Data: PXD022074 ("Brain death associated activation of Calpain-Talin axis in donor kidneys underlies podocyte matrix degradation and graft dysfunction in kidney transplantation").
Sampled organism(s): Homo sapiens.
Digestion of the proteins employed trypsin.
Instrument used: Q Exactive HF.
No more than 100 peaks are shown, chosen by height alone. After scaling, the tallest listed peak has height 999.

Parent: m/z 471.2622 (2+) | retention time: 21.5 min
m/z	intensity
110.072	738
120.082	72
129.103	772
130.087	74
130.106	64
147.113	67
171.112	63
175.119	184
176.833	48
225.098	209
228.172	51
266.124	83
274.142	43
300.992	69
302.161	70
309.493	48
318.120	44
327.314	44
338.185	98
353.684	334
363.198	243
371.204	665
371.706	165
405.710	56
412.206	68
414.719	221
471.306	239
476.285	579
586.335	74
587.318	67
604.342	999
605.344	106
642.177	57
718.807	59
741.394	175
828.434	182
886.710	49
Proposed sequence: LSHQITSR, probability 0.99
Mods: none
Molecular formula: C39H68N14O13
Theoretical neutral mass: 940.5090 Da
Precursor mass error: +0.9 ppm
Protein match: Reticulon-2 (RTN2, O75298)
Residues: 431-438
Organism: Homo sapiens
Neutral mass: 940.510 Da
Order not fixed by the main ion series: T6-S7
Peak identities: 110.07 = Imm-H | 175.12 = y(1) | 225.10 = int(SH) | 266.12 = int(HQ) | 338.19 = b(3) | 363.20 = y(3) | 371.20 = y(6)^2 | 371.71 = y(6)^2 13C | 405.71 = y(7)-18^2 | 414.72 = y(7)^2 | 476.29 = y(4) | 586.34 = y(5)-18 | 587.32 = y(5)-17 | 604.34 = y(5) | 605.34 = y(5) 13C | 741.39 = y(6) | 828.43 = y(7)